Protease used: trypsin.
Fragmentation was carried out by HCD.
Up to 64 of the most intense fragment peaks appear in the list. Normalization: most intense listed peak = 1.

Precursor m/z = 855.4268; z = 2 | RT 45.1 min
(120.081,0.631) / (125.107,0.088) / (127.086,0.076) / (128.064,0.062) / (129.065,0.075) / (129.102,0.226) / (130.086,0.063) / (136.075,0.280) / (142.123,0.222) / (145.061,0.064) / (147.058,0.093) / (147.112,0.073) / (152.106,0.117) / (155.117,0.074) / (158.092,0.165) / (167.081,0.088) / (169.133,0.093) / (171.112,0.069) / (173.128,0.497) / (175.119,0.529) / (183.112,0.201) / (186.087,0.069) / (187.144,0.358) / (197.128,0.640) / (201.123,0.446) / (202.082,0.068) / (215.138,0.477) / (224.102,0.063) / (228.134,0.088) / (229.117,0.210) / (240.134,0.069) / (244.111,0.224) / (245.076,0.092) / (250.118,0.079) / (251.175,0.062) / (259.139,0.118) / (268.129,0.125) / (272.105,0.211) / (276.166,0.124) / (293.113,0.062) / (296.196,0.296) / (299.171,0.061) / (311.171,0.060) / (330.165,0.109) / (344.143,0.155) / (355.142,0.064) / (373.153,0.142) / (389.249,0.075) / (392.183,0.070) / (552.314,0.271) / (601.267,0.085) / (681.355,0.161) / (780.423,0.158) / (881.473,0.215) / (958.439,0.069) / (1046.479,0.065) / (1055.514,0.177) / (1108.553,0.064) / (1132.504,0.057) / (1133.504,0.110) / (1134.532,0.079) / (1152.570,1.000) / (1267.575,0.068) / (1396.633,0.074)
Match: LTVEDPC[+71.0371]TVEYITR
Estimated probability: 90%
Modifications: propionamide on C7; Molecular formula: C74H120N18O26S; Mass error: +2.8 ppm; Neutral mass: 1708.839 Da
What each peak is: immonium Y at 136.075 | y1-NH3 at 158.092 | int(TV-CO) at 173.128 | y1 at 175.119 | int(TV-H2O) at 183.112 | a2 at 187.144 | b2-H2O at 197.128 | int(TV) at 201.123 | b2 at 215.138 | int(VE) at 229.117 | int(PC[+71.0371]-CO) at 244.111 | int(ED) at 245.076 | y2-NH3 at 259.139 | int(PC[+71.0371]) at 272.105 | y2 at 276.166 | int(EY) at 293.113 | b3-H2O at 296.196 | int(TVE) at 330.165 | int(VED) at 344.143 | int(PC[+71.0371]T-H2O) at 355.142 | int(PC[+71.0371]T) at 373.153 | y3 at 389.249 | int(VEY) at 392.183 | y4 at 552.314 | int(PC[+71.0371]TVE) at 601.267 | y5 at 681.355 | y6 at 780.423 | y7 at 881.473 | y8 at 1055.514 | y9 at 1152.570 | y11 at 1396.633